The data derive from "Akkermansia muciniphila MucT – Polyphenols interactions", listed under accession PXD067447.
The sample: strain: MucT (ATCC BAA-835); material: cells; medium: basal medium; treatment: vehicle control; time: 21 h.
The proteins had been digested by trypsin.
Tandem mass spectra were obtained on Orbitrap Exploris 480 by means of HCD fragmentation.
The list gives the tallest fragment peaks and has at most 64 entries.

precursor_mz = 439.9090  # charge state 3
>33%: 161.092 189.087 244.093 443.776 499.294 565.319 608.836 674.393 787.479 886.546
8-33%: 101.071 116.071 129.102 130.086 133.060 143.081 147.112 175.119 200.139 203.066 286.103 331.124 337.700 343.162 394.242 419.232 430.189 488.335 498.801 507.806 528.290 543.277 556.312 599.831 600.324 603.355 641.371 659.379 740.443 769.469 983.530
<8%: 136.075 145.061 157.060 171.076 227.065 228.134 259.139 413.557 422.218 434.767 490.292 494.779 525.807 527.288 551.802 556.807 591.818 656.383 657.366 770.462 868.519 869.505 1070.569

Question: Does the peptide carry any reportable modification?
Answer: No, nothing to report.

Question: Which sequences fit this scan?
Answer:
#1 TSDQVLADRGKK: almost certain, 99%

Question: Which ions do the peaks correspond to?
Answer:
147.112: y1
603.355: y5
674.393: y6
337.700: y6^2
787.479: y7
394.242: y7^2
886.546: y8
443.776: y8^2
507.806: y9^2
565.319: y10^2
608.836: y11^2
189.087: b2
129.102: y1-H2O
130.086: y1-NH3
656.383: y6-H2O
657.366: y6-NH3
769.469: y7-H2O
434.767: y8-H2O^2
498.801: y9-H2O^2
499.294: y9-NH3^2
556.312: y10-H2O^2
556.807: y10-NH3^2
599.831: y11-H2O^2
600.324: y11-NH3^2
171.076: b2-H2O
286.103: b3-H2O
161.092: a2
200.139: int. QV-CO
203.066: int. SD
228.134: int. QV
244.093: int. DQ
331.124: int. SDQ
343.162: int. DQV
430.189: int. SDQV
101.071: Q immonium

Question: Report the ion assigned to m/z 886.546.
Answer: m/z 886.546 represents y8, namely the last 8 residues (VLADRGKK), charge 1+.